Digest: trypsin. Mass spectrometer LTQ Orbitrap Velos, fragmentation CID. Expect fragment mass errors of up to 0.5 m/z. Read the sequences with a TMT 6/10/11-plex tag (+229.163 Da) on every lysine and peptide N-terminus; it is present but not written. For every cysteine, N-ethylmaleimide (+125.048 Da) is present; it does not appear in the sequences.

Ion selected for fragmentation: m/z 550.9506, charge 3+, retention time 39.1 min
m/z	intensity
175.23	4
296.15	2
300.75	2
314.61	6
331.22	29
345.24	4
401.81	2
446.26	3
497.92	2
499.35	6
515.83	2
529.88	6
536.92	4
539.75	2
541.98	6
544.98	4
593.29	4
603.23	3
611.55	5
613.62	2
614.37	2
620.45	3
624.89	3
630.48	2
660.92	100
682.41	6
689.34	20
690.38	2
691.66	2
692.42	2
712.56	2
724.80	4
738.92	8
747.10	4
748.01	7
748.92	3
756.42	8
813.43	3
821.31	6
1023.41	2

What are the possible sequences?
1. RLEAMCFDGVR (99%)

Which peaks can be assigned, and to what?
660.92 (b8 2+); 331.22 (y3); 689.34 (b9 2+); 738.92 (b10 2+); 499.35 (b2); 821.31 (y6); 529.88 (b6 2+); 682.41 (b4-NH3); 593.29 (y5); 175.23 (y1); 813.43 (b5-NH3); 603.23 (b7 2+); 446.26 (y4); 1023.41 (y8)

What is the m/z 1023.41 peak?
m/z 1023.41 is identified as y8, representing the last 8 residues (AMCFDGVR), charge 1+.

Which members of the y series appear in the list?
y1, y3, y4, y5, y6 and y8.

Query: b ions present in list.
b2, b6, b7, b8, b9 and b10.